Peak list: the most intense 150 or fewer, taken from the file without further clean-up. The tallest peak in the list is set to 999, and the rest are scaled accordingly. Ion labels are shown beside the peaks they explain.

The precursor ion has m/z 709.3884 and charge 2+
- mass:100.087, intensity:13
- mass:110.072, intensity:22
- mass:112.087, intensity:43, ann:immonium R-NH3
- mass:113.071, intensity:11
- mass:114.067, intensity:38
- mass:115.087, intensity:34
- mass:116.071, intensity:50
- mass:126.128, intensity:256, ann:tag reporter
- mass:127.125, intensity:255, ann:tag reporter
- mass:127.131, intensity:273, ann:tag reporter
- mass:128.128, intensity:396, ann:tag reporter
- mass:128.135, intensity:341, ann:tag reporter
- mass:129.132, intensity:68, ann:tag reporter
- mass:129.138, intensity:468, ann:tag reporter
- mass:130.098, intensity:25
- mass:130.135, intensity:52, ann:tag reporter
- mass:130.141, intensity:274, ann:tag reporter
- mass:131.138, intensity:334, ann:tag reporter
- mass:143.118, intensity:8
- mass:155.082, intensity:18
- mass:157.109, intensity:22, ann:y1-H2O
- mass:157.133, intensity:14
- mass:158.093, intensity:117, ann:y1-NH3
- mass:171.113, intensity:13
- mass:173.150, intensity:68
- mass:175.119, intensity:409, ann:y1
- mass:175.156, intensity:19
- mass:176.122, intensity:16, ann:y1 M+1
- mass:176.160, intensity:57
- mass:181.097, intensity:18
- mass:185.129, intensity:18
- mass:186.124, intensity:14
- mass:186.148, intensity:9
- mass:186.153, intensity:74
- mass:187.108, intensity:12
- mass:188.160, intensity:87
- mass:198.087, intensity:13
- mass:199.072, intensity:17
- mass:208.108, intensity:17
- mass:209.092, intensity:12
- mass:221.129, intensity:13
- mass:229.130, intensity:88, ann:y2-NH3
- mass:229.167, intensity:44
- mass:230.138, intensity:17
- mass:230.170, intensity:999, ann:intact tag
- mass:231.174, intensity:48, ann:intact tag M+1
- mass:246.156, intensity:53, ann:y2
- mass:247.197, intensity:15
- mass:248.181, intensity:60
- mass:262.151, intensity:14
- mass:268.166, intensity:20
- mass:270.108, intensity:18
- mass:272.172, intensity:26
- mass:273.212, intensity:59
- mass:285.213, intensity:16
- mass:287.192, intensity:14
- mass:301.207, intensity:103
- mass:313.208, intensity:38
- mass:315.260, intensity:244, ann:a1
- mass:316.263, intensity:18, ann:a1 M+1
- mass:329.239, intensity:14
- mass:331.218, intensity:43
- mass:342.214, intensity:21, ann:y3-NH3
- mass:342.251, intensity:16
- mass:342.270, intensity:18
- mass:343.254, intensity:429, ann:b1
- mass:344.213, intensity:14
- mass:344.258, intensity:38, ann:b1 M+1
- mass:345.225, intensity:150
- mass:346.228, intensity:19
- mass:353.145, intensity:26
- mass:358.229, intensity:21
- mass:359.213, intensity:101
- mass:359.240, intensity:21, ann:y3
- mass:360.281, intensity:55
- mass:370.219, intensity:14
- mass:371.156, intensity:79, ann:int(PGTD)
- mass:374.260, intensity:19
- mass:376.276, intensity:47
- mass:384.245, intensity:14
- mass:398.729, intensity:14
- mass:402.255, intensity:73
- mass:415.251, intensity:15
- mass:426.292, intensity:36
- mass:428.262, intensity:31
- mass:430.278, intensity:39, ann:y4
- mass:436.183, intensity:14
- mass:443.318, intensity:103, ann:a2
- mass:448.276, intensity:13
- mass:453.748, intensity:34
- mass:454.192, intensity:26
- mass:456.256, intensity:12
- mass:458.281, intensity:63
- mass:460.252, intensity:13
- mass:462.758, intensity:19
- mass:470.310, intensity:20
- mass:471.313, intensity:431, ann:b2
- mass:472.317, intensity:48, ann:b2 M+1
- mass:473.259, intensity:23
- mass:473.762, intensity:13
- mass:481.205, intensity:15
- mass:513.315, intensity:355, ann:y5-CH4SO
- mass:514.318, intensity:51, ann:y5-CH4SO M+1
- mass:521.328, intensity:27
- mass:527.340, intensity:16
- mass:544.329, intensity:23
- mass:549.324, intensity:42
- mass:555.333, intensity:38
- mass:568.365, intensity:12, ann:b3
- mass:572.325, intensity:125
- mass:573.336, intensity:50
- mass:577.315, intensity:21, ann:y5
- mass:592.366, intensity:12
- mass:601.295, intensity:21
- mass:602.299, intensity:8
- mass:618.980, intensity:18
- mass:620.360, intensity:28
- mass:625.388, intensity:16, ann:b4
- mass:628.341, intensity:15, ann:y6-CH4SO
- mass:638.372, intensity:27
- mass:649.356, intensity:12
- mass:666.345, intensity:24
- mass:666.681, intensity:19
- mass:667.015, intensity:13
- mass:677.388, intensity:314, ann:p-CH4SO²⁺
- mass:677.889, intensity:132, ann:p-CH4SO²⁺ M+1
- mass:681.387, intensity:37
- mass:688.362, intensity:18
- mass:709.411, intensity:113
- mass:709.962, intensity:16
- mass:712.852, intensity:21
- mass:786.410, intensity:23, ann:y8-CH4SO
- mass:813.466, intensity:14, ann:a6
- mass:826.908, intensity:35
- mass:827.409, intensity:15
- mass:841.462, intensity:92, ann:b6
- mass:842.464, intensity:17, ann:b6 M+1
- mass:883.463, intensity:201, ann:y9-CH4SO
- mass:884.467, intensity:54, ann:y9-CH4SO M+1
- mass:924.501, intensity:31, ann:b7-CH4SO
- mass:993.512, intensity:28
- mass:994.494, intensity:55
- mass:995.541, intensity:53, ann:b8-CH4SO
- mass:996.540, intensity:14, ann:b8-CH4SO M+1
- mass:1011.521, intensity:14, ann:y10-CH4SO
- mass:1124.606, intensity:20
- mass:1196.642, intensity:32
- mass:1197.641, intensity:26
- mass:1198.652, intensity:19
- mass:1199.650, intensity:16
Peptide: [+229.1629]-LQPGTDM[+15.9949]AIAR - almost certain
PTMs: a TMT 6/10/11-plex tag on the N-terminus and oxidation on M7; Elemental formula: C57[13C]4H105N16[15N]O19S; Share of listed intensity explained: 71%; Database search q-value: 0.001; Source protein: Isocitrate lyase (ICL1, R1C144); Species: Emiliania huxleyi; Neutral mass: 1416.762 Da

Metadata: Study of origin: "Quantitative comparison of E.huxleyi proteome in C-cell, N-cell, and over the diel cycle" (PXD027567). The sample was taken from Emiliania huxleyi. The digesting enzyme was trypsin. MS/MS on Q Exactive HF, fragmentation by HCD.